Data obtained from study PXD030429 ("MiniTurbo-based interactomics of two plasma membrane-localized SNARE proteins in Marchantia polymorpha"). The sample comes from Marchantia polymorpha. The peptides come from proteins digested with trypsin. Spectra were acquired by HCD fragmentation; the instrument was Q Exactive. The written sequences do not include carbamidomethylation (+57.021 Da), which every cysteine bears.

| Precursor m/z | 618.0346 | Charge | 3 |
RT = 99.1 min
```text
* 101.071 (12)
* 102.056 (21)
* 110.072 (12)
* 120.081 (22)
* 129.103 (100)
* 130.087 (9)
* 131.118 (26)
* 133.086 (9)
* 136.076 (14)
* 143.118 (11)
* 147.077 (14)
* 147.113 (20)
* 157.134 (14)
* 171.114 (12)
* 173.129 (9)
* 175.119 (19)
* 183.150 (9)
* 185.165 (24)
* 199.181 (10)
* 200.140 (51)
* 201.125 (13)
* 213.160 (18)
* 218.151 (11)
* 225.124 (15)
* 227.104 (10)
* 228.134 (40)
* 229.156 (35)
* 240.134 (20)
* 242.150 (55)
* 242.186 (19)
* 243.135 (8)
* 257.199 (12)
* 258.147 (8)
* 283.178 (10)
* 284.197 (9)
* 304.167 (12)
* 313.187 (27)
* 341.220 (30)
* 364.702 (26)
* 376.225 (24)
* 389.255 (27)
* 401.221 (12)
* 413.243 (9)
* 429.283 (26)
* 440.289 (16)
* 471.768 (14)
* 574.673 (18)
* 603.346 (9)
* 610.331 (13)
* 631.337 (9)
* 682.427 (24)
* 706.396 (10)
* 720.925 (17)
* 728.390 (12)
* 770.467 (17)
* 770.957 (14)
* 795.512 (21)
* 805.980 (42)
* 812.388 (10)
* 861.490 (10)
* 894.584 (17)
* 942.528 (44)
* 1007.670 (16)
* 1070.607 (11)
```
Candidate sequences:
* IQAVIEKKPELSGAVAAK (prob. 90%)
Mods: none | Explained intensity: 46% | Cleavages seen: 7 of 17 | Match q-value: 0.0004 | Residues the ladder does not order: I1-Q2, I5-K8, P9-L11, S12-A16
Explained peaks:
| m/z | ion |
|---|---|
| 129.103 | y1-H2O |
| 242.150 | b2 |
| 200.140 | y2-H2O |
| 942.528 | y10 |
| 805.980 | y16++ |
| 228.134 | internal GAV |
| 313.187 | b3 |
| 102.056 | Imm-E |
| 240.134 | internal LSG-H2O |
| 147.113 | y1 |
| 720.925 | y14++ |
| 770.467 | y15++ |
| 225.124 | b2-NH3 |
| 471.768 | y10++ |
| 201.125 | y2-NH3 |
| 101.071 | Imm-Q |
| 218.151 | y2 |
| 861.490 | y17-NH3++ |
| 284.197 | internal AVI |
| 130.087 | y1-NH3 |
| 413.243 | internal AVIE |
| 603.346 | y7 |
| 258.147 | internal LSG |